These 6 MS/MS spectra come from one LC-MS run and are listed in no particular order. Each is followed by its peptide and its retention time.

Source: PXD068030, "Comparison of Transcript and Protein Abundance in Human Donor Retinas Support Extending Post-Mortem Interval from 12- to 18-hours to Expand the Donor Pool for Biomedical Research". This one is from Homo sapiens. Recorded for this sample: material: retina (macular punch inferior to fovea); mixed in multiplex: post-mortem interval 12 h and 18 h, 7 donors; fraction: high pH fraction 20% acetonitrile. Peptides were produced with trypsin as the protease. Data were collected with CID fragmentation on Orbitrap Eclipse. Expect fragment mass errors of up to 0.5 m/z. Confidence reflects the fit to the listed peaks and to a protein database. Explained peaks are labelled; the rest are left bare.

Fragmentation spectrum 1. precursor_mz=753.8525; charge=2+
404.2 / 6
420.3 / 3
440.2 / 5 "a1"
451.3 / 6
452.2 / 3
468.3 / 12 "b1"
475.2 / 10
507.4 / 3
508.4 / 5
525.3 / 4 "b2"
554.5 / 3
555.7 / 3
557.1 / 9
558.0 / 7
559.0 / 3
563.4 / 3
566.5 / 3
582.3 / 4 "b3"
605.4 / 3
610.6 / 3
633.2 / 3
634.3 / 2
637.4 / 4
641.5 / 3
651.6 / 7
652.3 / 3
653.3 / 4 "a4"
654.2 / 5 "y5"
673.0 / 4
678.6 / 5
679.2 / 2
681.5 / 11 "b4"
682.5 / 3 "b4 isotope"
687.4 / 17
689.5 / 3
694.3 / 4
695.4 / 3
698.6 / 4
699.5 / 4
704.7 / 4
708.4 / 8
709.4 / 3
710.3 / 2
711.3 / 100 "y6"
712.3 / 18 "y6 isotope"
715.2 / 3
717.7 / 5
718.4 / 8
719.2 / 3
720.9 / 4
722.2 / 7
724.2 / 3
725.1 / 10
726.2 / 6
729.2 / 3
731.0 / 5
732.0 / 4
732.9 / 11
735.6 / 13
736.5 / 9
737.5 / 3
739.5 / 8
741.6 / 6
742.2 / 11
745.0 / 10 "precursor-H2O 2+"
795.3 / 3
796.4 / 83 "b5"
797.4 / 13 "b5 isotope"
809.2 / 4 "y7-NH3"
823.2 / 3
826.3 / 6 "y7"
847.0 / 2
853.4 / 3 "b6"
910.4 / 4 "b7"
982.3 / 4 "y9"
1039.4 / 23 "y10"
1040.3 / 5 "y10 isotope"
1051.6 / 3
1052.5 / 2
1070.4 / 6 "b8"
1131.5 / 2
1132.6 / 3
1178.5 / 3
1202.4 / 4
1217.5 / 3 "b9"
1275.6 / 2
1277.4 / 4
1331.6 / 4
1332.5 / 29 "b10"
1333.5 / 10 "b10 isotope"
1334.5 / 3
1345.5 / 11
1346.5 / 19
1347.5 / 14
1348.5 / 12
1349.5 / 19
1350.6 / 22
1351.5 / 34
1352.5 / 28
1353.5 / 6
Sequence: (+304.21)-YGGVDGGC(+57.02)FDR
Probability: 99%
Could also be: -
Recorded at 42.4 min

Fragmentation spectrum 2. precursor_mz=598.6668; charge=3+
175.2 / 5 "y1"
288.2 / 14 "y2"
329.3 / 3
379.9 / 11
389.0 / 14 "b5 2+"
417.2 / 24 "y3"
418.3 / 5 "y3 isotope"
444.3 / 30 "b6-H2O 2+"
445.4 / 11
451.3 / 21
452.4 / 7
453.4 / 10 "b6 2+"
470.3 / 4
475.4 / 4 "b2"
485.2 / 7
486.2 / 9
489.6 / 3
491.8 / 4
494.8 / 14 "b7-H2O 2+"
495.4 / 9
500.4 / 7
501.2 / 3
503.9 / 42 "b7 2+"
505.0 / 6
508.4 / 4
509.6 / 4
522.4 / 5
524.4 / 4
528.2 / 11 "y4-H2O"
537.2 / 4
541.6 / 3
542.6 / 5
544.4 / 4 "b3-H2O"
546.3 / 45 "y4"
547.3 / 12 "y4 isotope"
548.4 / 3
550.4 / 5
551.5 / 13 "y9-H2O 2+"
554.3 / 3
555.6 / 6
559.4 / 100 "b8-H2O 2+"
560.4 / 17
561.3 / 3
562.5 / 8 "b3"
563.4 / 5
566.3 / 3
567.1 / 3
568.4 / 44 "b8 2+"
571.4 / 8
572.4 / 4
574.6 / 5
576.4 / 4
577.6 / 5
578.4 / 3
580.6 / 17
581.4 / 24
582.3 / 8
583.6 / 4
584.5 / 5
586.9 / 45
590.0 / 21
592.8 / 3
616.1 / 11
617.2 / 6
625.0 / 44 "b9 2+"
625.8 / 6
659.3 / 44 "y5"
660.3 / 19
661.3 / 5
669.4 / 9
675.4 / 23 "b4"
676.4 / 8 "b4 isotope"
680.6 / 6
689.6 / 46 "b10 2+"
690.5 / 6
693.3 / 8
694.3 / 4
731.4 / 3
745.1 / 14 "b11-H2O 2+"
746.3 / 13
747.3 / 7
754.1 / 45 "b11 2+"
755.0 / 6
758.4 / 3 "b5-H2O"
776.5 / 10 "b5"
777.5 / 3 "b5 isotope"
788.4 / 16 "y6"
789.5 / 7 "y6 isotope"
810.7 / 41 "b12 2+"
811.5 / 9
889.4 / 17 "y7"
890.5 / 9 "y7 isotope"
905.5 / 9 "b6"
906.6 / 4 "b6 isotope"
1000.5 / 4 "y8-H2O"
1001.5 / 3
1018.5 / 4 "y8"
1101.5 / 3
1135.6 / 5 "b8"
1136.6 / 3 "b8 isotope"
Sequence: (+304.21)-GLSLTETELEELR
Probability: 99%
Could also be: -
Recorded at 74.5 min

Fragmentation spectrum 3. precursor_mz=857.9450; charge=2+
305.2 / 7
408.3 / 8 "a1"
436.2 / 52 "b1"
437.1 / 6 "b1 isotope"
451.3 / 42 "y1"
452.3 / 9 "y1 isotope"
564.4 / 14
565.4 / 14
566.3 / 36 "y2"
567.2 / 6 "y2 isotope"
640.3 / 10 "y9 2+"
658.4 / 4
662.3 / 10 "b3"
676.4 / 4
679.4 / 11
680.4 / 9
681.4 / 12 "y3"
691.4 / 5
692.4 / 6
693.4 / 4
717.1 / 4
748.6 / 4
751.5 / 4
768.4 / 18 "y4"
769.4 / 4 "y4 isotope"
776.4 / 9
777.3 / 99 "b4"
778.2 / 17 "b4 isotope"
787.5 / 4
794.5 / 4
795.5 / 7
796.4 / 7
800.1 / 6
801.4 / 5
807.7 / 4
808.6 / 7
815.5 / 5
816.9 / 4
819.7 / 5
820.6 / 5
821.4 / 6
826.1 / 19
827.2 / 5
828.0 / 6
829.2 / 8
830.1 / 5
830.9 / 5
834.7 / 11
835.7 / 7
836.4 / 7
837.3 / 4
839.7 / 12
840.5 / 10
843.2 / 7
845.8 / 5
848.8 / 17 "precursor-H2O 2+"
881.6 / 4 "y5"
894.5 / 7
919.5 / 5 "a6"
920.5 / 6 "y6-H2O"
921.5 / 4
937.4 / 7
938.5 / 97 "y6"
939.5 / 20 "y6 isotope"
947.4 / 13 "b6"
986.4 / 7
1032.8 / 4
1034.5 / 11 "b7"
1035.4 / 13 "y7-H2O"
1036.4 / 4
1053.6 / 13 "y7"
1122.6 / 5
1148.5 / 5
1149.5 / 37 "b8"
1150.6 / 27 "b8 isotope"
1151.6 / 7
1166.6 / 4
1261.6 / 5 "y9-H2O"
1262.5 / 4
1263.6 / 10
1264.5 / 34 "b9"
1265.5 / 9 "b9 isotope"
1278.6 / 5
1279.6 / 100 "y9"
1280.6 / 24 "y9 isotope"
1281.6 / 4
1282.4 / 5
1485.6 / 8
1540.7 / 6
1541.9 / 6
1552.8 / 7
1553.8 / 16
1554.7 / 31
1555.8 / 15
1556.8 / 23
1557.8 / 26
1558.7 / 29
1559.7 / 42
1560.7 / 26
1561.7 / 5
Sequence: (+304.21)-MPEDGLSDDK(+304.21)
Probability: 99%
Could also be: -
Recorded at 49.1 min

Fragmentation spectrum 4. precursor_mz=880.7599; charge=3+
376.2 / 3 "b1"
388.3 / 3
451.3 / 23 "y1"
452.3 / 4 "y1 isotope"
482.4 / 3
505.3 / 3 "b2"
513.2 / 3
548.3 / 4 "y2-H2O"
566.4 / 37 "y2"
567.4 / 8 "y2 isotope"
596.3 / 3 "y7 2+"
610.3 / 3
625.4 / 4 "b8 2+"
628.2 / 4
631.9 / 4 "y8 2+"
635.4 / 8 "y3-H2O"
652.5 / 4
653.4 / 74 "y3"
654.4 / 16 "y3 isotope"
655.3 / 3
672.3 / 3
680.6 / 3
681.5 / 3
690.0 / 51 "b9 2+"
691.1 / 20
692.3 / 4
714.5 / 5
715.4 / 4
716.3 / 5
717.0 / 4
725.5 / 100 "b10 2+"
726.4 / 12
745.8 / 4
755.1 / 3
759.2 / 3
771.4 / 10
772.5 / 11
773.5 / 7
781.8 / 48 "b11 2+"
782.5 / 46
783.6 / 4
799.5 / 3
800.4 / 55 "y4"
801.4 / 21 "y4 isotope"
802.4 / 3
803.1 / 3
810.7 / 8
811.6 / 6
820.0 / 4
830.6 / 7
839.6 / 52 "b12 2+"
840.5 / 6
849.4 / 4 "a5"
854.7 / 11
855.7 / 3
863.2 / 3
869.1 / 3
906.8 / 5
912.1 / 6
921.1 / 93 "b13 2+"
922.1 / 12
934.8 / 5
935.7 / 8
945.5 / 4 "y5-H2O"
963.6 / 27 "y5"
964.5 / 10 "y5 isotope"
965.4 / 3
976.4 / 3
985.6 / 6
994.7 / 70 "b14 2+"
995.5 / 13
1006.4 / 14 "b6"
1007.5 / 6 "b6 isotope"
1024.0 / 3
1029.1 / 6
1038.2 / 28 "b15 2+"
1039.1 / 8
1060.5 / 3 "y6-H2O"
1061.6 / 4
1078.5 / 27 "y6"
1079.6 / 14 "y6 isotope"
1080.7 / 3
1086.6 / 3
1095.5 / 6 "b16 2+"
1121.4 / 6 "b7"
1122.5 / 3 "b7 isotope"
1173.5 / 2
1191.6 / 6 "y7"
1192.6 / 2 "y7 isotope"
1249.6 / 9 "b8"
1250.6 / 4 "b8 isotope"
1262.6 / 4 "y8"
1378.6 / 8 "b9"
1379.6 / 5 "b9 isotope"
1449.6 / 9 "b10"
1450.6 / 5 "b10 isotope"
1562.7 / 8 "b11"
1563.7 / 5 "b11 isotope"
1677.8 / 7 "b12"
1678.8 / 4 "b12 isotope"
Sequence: (+304.21)-AEGEWEDQEALDYFSDK(+304.21)
Probability: 99%
Could also be: -
Recorded at 80.8 min

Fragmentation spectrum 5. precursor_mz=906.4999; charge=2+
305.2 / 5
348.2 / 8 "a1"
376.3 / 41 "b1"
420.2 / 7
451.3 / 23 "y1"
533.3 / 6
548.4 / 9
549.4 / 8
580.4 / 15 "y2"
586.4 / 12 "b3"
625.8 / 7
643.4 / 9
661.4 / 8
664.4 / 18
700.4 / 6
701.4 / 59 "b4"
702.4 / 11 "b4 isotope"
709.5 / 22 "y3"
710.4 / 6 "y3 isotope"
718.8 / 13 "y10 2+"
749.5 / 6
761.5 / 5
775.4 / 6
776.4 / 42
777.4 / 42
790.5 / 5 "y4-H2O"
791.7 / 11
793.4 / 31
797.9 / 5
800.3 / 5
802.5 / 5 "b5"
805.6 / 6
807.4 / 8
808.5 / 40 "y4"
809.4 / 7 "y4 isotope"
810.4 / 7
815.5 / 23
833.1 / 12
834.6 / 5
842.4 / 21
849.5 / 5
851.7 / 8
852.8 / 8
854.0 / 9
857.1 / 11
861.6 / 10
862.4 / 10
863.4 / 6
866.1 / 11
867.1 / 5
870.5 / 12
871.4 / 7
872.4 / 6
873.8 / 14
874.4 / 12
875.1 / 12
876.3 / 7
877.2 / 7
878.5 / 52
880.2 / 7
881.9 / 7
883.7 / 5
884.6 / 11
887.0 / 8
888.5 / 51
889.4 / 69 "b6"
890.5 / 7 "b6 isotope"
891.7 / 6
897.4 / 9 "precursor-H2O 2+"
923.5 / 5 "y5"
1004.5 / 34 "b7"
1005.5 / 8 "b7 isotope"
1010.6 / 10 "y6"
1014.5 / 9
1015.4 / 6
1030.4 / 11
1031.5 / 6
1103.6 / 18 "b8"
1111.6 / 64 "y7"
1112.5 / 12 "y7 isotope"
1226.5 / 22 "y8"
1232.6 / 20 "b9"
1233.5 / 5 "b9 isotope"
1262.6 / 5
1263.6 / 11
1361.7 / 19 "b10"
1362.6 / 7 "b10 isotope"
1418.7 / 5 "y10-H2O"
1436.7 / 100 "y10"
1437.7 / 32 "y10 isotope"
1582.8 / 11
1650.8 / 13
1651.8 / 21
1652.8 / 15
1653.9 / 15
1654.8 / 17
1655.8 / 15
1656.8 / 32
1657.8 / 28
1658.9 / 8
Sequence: (+304.21)-APIDTSDVEEK(+304.21)
Probability: 99%
Could also be: -
Recorded at 48.5 min

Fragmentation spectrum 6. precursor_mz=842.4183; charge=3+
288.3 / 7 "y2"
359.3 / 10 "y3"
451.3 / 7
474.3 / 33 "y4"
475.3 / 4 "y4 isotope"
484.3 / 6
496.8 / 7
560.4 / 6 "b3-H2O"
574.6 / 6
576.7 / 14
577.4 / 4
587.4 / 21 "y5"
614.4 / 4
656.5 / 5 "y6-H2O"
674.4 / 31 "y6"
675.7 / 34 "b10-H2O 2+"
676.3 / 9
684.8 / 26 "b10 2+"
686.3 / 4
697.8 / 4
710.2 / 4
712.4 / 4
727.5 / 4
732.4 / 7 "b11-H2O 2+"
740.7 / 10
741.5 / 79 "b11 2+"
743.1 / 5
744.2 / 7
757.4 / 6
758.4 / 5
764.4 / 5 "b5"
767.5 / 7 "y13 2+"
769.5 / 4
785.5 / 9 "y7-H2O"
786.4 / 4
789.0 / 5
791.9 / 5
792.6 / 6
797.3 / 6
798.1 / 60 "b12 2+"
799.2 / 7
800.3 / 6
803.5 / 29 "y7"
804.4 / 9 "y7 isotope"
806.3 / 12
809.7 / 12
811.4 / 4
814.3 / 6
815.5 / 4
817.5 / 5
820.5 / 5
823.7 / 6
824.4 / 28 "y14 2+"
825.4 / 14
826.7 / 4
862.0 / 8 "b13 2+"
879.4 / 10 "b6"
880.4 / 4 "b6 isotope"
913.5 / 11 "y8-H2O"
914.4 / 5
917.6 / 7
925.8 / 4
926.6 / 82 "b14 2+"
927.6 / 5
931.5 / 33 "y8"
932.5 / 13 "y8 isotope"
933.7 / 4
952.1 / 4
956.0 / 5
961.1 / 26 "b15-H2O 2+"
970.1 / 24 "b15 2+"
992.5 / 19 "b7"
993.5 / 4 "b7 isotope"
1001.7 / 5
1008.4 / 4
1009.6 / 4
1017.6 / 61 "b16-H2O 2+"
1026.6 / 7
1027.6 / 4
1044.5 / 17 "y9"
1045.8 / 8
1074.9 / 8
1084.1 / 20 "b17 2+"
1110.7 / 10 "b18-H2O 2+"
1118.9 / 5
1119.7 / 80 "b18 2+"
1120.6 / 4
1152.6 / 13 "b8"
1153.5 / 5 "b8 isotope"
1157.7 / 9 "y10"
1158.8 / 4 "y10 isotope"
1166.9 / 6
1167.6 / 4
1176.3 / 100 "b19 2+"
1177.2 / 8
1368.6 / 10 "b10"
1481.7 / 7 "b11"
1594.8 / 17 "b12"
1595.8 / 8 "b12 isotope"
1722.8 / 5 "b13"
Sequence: (+304.21)-SGEDADLC(+57.02)SELLQESLDALR
Probability: 99%
Could also be: -
Recorded at 97.8 min